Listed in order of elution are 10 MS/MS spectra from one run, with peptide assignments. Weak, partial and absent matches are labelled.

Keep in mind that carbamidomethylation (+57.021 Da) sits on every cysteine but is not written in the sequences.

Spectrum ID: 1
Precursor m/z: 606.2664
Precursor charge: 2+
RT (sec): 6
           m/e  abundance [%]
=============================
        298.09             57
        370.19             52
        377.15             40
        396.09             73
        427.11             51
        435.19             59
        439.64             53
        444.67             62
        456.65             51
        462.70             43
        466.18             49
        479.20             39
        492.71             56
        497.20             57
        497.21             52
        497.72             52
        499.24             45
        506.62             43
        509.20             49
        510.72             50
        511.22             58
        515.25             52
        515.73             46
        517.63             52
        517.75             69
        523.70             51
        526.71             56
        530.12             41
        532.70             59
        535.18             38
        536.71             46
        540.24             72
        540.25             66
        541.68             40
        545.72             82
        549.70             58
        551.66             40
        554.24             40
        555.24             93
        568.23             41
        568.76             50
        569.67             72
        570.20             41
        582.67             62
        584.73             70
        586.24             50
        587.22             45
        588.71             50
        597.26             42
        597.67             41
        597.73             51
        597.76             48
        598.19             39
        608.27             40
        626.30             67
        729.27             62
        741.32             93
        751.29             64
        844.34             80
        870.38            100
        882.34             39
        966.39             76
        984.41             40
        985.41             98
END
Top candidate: NLNQ(+0.98)DQEHGR
Confidence: 0.45
Observed mass: 1210.518 Da
Explained peaks: y5 626.30 | y6 741.32 | y7 870.38 | y8 984.41 | y8++ 492.71 | b5 586.24 | y8-H2O 966.39 | y9-H2O++ 540.25 | b5-H2O 568.23 | precursor-H2O++ 597.26 | precursor-NH3++ 597.76

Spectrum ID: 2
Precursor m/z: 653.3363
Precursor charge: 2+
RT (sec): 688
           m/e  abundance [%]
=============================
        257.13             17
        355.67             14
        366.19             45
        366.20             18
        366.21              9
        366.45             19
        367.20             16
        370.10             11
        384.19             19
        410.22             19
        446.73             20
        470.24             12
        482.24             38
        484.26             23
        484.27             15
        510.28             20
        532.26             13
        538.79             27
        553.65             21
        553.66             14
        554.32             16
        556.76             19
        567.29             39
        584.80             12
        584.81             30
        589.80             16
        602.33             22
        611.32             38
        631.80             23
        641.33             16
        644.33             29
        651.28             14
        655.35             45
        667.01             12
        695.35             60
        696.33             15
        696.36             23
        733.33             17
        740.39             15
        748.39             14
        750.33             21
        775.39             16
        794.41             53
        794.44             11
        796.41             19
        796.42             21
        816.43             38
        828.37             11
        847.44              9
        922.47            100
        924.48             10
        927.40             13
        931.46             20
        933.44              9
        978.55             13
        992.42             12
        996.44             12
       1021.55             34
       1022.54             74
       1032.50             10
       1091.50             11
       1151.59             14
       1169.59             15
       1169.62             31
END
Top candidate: HFVQVQPSHAR
Confidence: 0.99
Intensity explained: 31%; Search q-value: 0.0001; Observed mass: 1304.658 Da
Explained peaks: y4 470.24 | y5 567.29 | y6 695.35 | y7 794.41 | y8 922.47 | y9 1021.55 | y10++ 584.81 | b5 611.32 | y3-NH3 366.19 | precursor-H2O++ 644.33

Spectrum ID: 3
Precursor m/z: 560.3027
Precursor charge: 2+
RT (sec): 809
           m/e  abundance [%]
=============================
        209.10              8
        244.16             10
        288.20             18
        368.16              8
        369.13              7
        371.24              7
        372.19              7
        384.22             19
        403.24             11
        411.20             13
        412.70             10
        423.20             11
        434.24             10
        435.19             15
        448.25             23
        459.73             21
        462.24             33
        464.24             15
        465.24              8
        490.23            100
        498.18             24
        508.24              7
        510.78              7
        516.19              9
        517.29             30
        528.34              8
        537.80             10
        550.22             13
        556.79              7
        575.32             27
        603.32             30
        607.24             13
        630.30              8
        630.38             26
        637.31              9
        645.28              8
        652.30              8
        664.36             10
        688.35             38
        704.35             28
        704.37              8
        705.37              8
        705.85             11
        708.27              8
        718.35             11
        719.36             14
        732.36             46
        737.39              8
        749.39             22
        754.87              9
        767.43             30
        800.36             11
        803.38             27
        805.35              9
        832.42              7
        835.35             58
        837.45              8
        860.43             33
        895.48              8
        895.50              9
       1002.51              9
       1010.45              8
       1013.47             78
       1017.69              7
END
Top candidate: Q(-17.03)LGAHLEQLK
Confidence: 0.65
Observed mass: 1118.591 Da
Explained peaks: y4 517.29 | y5 630.38 | y6 767.43 | y6++ 384.22 | y8 895.50 | y8++ 448.25 | b5 490.23 | b6 603.32 | b7 732.36 | b8 860.43 | a5 462.24 | a8 832.42

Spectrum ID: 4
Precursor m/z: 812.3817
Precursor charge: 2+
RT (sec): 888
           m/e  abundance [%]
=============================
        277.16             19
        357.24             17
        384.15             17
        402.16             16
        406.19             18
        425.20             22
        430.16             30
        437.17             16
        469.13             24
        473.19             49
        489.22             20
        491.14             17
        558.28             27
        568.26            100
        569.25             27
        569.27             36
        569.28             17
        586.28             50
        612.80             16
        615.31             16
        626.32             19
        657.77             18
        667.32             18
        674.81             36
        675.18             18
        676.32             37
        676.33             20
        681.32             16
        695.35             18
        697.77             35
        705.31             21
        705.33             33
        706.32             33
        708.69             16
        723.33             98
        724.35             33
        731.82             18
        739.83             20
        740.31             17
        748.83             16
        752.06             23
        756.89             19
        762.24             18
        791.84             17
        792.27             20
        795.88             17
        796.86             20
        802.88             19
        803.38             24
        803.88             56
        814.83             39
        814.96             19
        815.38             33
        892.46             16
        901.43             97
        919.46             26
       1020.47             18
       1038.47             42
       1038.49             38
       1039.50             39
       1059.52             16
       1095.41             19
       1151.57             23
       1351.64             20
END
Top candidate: GSQEALHPVHYEEK
Confidence: 0.99
Intensity explained: 47%; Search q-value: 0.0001; Observed mass: 1622.749 Da
Explained peaks: y4 568.26 | y5 705.31 | y7 901.43 | y8 1038.49 | y9 1151.57 | y11 1351.64 | y11++ 676.33 | b4 402.16 | b5 473.19 | b6 586.28 | b7 723.33 | b9 919.46 | b12++ 674.81 | y8-H2O 1020.47 | y11-H2O++ 667.32 | b4-H2O 384.15 | b6-NH3 569.25 | b7-H2O 705.33 | b7-NH3 706.32 | a6 558.28 | precursor-H2O++ 803.38 | y8 isotope 1039.50

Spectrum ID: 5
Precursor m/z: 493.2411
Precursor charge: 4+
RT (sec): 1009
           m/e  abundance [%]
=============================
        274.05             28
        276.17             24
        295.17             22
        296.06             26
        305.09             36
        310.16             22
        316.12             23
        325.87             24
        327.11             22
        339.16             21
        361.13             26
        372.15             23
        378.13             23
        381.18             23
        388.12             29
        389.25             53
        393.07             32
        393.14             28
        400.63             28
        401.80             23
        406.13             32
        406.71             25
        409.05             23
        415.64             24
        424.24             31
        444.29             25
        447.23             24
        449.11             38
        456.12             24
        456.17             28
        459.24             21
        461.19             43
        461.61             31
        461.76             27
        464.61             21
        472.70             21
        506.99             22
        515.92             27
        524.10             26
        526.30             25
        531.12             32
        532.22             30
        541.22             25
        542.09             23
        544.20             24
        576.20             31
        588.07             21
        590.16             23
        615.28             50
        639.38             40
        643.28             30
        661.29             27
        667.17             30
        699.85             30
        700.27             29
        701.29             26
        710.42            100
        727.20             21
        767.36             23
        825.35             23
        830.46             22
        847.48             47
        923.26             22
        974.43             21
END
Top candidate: VGDHYALDDHHALHLTR
Confidence: 0.85
Intensity explained: 25%; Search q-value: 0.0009; Observed mass: 1968.935 Da
Explained peaks: y2 276.17 | y3 389.25 | y4 526.30 | y5 639.38 | y6 710.42 | y7 847.48 | y7++ 424.24 | y12++ 699.85 | b6 643.28 | y7-NH3 830.46 | a6 615.28

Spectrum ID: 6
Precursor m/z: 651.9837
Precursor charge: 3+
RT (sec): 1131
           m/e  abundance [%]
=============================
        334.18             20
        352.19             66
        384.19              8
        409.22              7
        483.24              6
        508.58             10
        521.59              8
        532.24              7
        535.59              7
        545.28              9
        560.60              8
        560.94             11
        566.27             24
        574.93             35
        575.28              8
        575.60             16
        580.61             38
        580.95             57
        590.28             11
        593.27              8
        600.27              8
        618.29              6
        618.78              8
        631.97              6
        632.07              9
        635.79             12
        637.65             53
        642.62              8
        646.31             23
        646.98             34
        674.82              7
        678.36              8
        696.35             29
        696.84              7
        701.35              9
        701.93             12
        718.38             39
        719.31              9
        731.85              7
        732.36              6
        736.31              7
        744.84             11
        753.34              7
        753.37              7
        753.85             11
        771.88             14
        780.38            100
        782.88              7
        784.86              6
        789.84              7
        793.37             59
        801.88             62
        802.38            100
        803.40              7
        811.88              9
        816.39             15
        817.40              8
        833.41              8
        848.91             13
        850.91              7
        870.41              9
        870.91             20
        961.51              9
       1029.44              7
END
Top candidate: TLHPDLGTDK(+43.01)DKEQWK
Confidence: 0.35
Observed mass: 1952.929 Da
Explained peaks: y4 590.28 | y5 718.38 | y6 833.41 | y13++ 801.88 | y14++ 870.41 | b3 352.19 | b11++ 618.78 | y5-NH3 701.35 | y12-NH3++ 744.84 | y13-NH3++ 793.37 | b3-H2O 334.18 | b8-H2O 817.40 | b14-H2O++ 802.38 | precursor-NH3+++ 646.31

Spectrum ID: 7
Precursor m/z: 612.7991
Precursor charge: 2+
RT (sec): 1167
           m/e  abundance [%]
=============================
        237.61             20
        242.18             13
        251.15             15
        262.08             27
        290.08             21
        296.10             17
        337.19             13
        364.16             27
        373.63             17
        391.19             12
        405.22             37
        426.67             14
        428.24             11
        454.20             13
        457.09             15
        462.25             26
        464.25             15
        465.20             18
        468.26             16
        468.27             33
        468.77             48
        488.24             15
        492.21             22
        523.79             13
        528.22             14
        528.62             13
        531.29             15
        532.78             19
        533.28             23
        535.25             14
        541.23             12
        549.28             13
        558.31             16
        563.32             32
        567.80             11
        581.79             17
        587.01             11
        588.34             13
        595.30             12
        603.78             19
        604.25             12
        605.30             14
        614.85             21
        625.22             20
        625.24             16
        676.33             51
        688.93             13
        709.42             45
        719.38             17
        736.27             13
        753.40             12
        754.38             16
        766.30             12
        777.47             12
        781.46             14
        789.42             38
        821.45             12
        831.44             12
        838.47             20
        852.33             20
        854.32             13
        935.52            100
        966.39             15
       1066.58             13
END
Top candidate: CEPEHQALLK
Confidence: 0.45
Observed mass: 1223.584 Da
Explained peaks: y6 709.42 | y7 838.47 | y8 935.52 | y8++ 468.27 | y9++ 532.78 | b2 290.08 | b7 852.33 | b7++ 426.67 | y2-H2O 242.18 | y7-NH3 821.45 | y9-H2O++ 523.79 | a2 262.08 | int(PEH) 364.16 | y9++ isotope 533.28

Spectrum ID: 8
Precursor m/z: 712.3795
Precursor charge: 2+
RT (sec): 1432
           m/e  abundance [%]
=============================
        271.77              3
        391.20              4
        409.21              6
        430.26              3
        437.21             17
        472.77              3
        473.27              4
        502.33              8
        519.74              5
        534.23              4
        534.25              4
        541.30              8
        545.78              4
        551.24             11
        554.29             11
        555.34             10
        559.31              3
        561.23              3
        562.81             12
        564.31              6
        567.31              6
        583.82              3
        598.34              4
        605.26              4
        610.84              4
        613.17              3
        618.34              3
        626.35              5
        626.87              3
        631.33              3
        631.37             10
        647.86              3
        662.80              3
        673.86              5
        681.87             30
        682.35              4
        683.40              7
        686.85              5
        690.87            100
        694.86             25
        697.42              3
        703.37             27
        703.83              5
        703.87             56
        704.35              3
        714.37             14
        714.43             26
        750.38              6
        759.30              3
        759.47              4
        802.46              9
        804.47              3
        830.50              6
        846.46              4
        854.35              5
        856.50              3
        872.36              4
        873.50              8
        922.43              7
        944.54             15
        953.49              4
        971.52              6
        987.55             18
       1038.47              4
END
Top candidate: EGLHNAK(+43.01)EILTR
Confidence: 0.90
Intensity explained: 35%; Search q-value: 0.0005; Observed mass: 1422.744 Da
Explained peaks: y4 502.33 | y5 631.37 | y6 802.46 | y7 873.50 | y8 987.55 | y9++ 562.81 | y11++ 647.86 | b4 437.21 | b5 551.24 | b8 922.43 | y9-NH3++ 554.29 | y10-NH3++ 610.84 | b5-NH3 534.23 | b6-NH3 605.26 | precursor-H2O++ 703.37 | precursor-NH3++ 703.87

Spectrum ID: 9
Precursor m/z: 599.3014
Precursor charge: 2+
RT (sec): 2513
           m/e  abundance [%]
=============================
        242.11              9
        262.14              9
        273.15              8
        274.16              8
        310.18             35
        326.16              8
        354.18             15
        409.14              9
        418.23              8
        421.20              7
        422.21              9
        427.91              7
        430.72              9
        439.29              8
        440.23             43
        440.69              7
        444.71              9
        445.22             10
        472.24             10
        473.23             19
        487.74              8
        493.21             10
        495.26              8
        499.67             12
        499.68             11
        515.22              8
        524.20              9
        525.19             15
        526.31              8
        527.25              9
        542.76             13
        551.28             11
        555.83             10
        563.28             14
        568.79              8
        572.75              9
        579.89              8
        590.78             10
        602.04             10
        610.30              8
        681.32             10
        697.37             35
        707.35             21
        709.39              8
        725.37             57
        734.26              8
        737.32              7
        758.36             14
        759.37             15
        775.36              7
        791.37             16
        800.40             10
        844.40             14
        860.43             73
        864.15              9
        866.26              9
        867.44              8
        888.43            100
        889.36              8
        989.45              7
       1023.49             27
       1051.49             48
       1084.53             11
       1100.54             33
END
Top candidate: PWRPSTYYK
Confidence: 0.95
Intensity explained: 55%; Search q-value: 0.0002; Observed mass: 1196.588 Da
Explained peaks: y2 310.18 | y3 473.23 | y6 758.36 | y8 1100.54 | b3 440.23 | b6 725.37 | b7 888.43 | b7++ 444.71 | b8 1051.49 | b6-H2O 707.35 | b6-H2O++ 354.18 | a6 697.37 | a7 860.43 | a8 1023.49 | precursor-NH3++ 590.78 | b7++ isotope 445.22

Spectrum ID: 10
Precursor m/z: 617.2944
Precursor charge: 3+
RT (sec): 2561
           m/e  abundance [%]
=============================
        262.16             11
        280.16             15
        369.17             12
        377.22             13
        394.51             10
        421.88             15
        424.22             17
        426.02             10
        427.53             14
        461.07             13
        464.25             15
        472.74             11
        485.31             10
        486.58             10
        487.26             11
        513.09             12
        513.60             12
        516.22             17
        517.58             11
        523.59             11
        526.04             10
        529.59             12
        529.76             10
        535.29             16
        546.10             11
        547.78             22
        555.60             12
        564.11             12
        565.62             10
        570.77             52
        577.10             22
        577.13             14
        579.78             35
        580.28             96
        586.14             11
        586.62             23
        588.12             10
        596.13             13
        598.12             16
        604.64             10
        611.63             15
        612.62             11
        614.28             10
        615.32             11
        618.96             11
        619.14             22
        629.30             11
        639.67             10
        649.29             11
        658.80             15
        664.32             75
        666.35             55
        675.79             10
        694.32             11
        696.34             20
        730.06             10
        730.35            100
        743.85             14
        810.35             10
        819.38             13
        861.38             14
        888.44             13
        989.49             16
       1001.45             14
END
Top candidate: TIRPM(+15.99)DMET(-18.01)IEASVMK
Confidence: 0.25
Close rivals: TIRPM(+15.99)DME(-18.01)TIEASVMK (0.15)
The fragments leave the site open.
Observed mass: 1848.861 Da
Explained peaks (first sequence): y3 377.22 | y4 464.25 | y5 535.29 | y6 664.32 | y9 989.49 | b5 615.32 | b6 730.35 | b7 861.38 | b6-CH4SO 666.35 | b11-H2O++ 649.29 | precursor-NH3+++ 611.63

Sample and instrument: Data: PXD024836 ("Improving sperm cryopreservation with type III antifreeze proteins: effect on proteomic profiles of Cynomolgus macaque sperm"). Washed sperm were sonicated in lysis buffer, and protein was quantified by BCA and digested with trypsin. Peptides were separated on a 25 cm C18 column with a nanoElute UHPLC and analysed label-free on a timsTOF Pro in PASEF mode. Experimental condition: organism: Macaca fascicularis; material: sperm. Proteins were subjected to digestion with trypsin. MS instrument: timsTOF Pro.